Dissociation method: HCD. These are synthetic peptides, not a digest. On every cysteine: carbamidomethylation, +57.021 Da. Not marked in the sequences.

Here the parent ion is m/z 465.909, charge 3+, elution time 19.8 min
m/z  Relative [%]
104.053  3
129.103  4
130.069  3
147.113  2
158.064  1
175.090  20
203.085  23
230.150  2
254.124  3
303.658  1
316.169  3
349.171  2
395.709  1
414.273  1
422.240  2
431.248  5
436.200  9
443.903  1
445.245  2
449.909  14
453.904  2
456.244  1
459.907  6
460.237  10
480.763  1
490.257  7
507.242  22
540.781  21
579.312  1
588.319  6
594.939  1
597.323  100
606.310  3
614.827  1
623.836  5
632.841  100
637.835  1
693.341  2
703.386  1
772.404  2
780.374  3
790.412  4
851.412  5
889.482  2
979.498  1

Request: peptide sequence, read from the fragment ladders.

In neutral form, the 3+ precursor at m/z 465.909 has a mass of 1394.705 Da.

y series (read from the C-terminus; start 19.018, water plus a proton):
y1 147.113: +128.095 = K
y3 349.171: +202.058 = perhaps A + M, or D + S (order unknown)
y4 436.200: +87.029 = S
y5 507.242: +71.042 = A
y6 606.310: +99.068 = V
y7 693.341: +87.031 = S
y8 780.374: +87.033 = S
y9 851.412: +71.038 = A
y10 979.498: +128.086 = K
Step from the last y ion to MH+: 416.21 = a gap (residues unknown)

b ions read from the N-terminal end; the starting point is a proton (1.007):
b2 203.085: +202.078 = perhaps A + M, or D + S, or T + T (order unknown)
b3 316.169: +113.084 = L/I
b(n) 703.386: +387.217 = a gap (residues unknown)
b(n) 790.412: +87.026 = S
b(n) 889.482: +99.070 = V

Given the precursor mass, the b ion at 316.169 and the y ion at 979.498 break bonds that are 101.05 apart: T

Reading, N- to C-terminus: [202.078 Da]LTKASSVAS[202.058 Da]K (unresolved stretches are given as masses). Mass does not tell L from I, so L stands for either.

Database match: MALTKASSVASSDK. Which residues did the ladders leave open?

- MA: calculated 202.078, observed 202.078
- SD: calculated 202.059, observed 202.058
The peptide's calculated mass is 1394.708 Da.

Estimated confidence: near certain, 99%
Interpreted peaks:
ion	m/z
y1	147.113
y3	349.171
y3++	175.090
y4	436.200
y5	507.242
y5++	254.124
y6	606.310
y6++	303.658
y7	693.341
y8	780.374
y9	851.412
y10	979.498
y10++	490.257
y11++	540.781
y12++	597.323
y13++	632.841
b2	203.085
b3	316.169
b7	703.386
b8	790.412
b8++	395.709
b9	889.482
b9++	445.245
b10++	480.763
y1-H2O	129.103
y12-H2O++	588.319
y13-H2O++	623.836
b8-H2O	772.404
precursor-H2O+++	459.907
precursor-NH3+++	460.237
TK internal	230.150
ALTK internal	414.273
imm. M	104.053